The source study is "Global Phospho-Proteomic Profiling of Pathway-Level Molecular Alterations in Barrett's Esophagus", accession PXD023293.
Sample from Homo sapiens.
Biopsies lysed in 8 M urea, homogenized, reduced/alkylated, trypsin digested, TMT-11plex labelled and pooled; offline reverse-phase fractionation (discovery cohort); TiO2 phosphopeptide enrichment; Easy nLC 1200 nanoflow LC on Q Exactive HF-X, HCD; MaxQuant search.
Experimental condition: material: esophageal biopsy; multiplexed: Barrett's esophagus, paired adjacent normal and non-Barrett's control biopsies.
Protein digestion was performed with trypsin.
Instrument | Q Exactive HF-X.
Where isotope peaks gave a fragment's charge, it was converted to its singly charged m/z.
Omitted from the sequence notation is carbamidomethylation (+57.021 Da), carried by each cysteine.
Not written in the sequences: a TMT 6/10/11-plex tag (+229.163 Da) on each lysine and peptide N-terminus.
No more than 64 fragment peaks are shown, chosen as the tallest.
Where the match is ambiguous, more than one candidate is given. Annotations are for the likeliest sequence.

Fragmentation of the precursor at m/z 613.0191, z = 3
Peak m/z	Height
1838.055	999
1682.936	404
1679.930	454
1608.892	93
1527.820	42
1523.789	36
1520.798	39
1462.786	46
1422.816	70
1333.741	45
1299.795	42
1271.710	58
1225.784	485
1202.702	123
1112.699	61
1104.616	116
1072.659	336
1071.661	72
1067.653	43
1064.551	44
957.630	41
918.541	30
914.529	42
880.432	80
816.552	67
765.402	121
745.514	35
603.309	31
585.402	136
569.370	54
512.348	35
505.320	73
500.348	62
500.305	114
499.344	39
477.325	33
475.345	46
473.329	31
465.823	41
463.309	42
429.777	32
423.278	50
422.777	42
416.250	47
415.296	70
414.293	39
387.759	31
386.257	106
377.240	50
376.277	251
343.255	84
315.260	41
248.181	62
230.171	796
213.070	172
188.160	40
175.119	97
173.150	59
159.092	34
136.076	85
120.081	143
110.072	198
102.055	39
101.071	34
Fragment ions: 376.277 y1, 505.320 y2, 765.402 y4, 880.432 y5, 1064.551 y7, 416.250 b1, 422.777 b3 2+, 957.630 b4, 1072.659 b5, 745.514 a2, 816.552 a3, 102.055 immonium E, 159.092 immonium W, 230.171 intact tag
Sequence: WKALDEMEK
ID confidence: 99%
Calculated mass: 1836.0424 Da; Precursor error: -3.8 ppm; Share of listed intensity explained: 27%; Backbone bonds with an ion: 7 of 8; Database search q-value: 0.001; Source protein: Paraspeckle component 1 (PSPC1, Q8WXF1); Position in protein: 279-287; Protein's organism: Homo sapiens; Observed mass: 1836.035 Da